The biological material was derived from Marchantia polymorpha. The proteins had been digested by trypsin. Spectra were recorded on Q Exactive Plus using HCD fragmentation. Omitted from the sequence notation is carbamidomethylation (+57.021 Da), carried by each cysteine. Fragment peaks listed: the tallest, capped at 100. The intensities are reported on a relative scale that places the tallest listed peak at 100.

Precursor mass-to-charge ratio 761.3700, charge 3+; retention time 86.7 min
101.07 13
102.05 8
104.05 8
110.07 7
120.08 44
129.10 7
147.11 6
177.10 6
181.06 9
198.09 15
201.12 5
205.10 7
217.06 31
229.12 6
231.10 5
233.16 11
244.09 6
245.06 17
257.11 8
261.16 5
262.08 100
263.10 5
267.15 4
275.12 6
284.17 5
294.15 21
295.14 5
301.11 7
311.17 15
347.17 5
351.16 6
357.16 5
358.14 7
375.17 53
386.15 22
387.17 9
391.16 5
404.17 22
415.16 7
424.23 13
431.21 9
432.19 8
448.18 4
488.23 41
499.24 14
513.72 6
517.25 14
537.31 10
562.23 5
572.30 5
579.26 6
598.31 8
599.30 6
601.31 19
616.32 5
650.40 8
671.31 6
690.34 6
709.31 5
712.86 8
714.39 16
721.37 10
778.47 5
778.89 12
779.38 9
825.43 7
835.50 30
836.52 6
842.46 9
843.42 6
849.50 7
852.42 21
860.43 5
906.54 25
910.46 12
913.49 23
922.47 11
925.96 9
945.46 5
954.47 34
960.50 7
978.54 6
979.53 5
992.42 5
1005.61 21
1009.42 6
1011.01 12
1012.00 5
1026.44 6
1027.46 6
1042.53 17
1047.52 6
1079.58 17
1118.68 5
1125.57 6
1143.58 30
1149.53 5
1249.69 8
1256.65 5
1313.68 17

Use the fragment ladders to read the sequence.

Given a precursor m/z of 761.3700 and a charge of 3+, the neutral mass equals 2281.088 Da.

y series (read from the C-terminus; start 19.018, water plus a proton):
y1 147.11: +128.09 = K
y2 294.15: +147.04 = M(+15.99)
y3 431.21: +137.06 = H
y4 488.23: +57.02 = G
y5 601.31: +113.08 = L/I
y6 714.39: +113.08 = L/I
y7 842.46: +128.07 = Q
y8 913.49: +71.03 = A
y9 1042.53: +129.04 = E
y10 1143.58: +101.05 = T
y11 1256.65: +113.07 = L/I
y12 1313.68: +57.03 = G
What is left from the last y ion to MH+: 968.42 = a stretch that the mass alone does not identify

b series from the N-terminal end, starting value H+ (1.007):
b2 262.08: +261.07 = possibly C(+57.02) + T, or M(+15.99) + N
b3 375.17: +113.09 = L/I
b4 432.19: +57.02 = G
b5 579.26: +147.07 = F
b ion 1026.44: +447.18 = a stretch that the mass alone does not identify

Given the precursor mass, the b ion at 579.26 and the y ion at 1313.68 break bonds that are 390.16 apart: a stretch that the mass alone does not identify

Combined: {261.07}LGF{390.16}GLTEAQLLGHM[+15.9949]K. These steps give only the mass of each gap. L stands for leucine or isoleucine, which have the same mass.

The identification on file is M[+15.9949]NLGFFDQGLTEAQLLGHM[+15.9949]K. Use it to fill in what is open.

261.07: M[+15.9949]N, 261.078 by calculation
390.16: FDQ, 390.154 by calculation
The peptide's calculated mass is 2281.087 Da.

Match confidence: very strong
Interpreted peaks:
m/z 147.11: y1 +K
m/z 294.15: y2 +M[+15.9949]
m/z 431.21: y3 +H
m/z 488.23: y4 +G
m/z 601.31: y5 +L
m/z 714.39: y6 +L
m/z 842.46: y7 +Q
m/z 913.49: y8 +A
m/z 1042.53: y9 +E
m/z 1143.58: y10 +T
m/z 572.30: y10^2
m/z 1256.65: y11 +L
m/z 1313.68: y12 +G
m/z 721.37: y13^2 +Q
m/z 778.89: y14^2 +D
m/z 852.42: y15^2 +F
m/z 925.96: y16^2 +F
m/z 954.47: y17^2 +G
m/z 1011.01: y18^2 +L
m/z 262.08: b2 +M[+15.9949]N
m/z 375.17: b3 +L
m/z 432.19: b4 +G
m/z 579.26: b5 +F
m/z 1026.44: b9
m/z 129.10: y1-18
m/z 424.23: y4-64
m/z 537.31: y5-64
m/z 650.40: y6-64
m/z 825.43: y7-17
m/z 1079.58: y10-64
m/z 1125.57: y10-18
m/z 1249.69: y12-64
m/z 712.86: y13-17^2
m/z 843.42: y15-18^2
m/z 922.47: y17-64^2
m/z 945.46: y17-18^2
m/z 198.09: b2-64
m/z 245.06: b2-17
m/z 311.17: b3-64
m/z 357.16: b3-18
m/z 358.14: b3-17
m/z 415.16: b4-17
m/z 562.23: b5-17
m/z 709.31: b6-17
m/z 347.17: a3
m/z 177.10: int(GF-28)
m/z 205.10: int(GF)
m/z 231.10: int(TE)
m/z 244.09: int(DQ)
m/z 263.10: int(FD)
m/z 267.15: int(FF-28)
m/z 295.14: int(FF)
m/z 301.11: int(DQG)
m/z 391.16: int(FDQ)
m/z 448.18: int(FDQG)
m/z 101.07: imm(Q)
m/z 102.05: imm(E)
m/z 104.05: imm(M)
m/z 110.07: imm(H)
m/z 120.08: imm(F)